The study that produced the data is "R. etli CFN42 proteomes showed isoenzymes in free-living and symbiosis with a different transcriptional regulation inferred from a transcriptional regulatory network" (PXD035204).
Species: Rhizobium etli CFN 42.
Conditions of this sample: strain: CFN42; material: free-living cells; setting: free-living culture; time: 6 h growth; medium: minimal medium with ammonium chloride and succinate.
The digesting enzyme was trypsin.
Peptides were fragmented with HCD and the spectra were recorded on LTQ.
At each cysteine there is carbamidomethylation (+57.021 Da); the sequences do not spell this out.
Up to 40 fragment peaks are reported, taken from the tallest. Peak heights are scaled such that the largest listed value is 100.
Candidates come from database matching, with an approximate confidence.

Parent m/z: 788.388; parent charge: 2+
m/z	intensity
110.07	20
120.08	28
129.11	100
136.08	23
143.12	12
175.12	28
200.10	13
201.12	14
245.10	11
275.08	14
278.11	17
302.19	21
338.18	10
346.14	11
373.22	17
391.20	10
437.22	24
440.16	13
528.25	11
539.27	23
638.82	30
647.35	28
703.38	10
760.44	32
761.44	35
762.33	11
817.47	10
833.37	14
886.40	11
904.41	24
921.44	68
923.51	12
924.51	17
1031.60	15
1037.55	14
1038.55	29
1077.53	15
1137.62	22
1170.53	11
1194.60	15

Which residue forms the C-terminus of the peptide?
Phenylalanine, F.

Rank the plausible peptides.
HGELPIIYNVCNF (very strong, 99%)

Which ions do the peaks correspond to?
440.16 = y3 | 437.22 = b4 | 647.35 = b6 | 760.44 = b7 | 923.51 = b8 | 1037.55 = b9 | 391.20 = internal IYN | 110.07 = imm. H | 120.08 = imm. F | 136.08 = imm. Y

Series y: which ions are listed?
y3.